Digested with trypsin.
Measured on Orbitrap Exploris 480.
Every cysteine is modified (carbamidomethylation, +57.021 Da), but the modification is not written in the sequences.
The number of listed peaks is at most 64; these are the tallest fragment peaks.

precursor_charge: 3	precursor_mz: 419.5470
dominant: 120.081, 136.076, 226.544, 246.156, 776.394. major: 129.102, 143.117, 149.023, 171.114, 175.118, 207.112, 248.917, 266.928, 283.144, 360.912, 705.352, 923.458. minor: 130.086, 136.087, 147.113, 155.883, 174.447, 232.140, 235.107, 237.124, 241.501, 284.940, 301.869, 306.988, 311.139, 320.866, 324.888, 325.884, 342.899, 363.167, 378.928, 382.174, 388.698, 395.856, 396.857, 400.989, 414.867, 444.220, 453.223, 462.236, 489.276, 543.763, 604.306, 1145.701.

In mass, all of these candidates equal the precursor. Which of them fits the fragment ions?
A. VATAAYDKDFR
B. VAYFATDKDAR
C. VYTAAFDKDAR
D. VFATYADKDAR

B; VAYFATDKDAR. Matched b and y ions: 3 for A, 11 for B, 4 for C and 4 for D.

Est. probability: 99%
Matched peaks: imm F at 120.081 | imm Y at 136.076 | a2 at 143.117 | b2 at 171.114 | y1 at 175.118 | int. AY-CO at 207.112 | int. AY at 235.107 | y2 at 246.156 | int. YF-CO at 283.144 | int. YF at 311.139 | int. AYF at 382.174 | y7++ at 388.698 | y8-H2O++ at 453.223 | y8++ at 462.236 | y4 at 489.276 | y9++ at 543.763 | y5 at 604.306 | y6 at 705.352 | y7 at 776.394 | y8 at 923.458